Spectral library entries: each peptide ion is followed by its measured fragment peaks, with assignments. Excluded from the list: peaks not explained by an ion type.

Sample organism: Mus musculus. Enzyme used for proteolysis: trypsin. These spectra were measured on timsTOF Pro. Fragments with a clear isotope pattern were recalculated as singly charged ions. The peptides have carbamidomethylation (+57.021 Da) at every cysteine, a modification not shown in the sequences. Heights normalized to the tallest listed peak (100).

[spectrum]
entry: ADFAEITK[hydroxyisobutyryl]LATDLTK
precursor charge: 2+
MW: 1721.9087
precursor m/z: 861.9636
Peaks
219.112 ... 5 "int. FA"
334.140 ... 12 "b3"
405.177 ... 13 "b4"
476.272 ... 14 "y4"
506.226 ... 6 "a5"
534.220 ... 64 "b5"
559.304 ... 5 "y5-H2O"
577.318 ... 17 "y5"
619.309 ... 11 "a6"
647.304 ... 38 "b6"
648.355 ... 51 "y6"
686.389 ... 4 "y12-H2O^2"
730.341 ... 11 "b7-H2O"
748.347 ... 9 "b7"
761.438 ... 62 "y7"
944.470 ... 11 "b8-H2O"
962.484 ... 23 "b8"
975.572 ... 44 "y8"
1058.606 ... 7 "y9-H2O"
1075.561 ... 8 "b9"
1076.619 ... 100 "y9"
1189.705 ... 36 "y10"
1318.732 ... 5 "y11"
1518.847 ... 11 "y13-H2O"
1536.842 ... 9 "y13"
ID confidence: 90%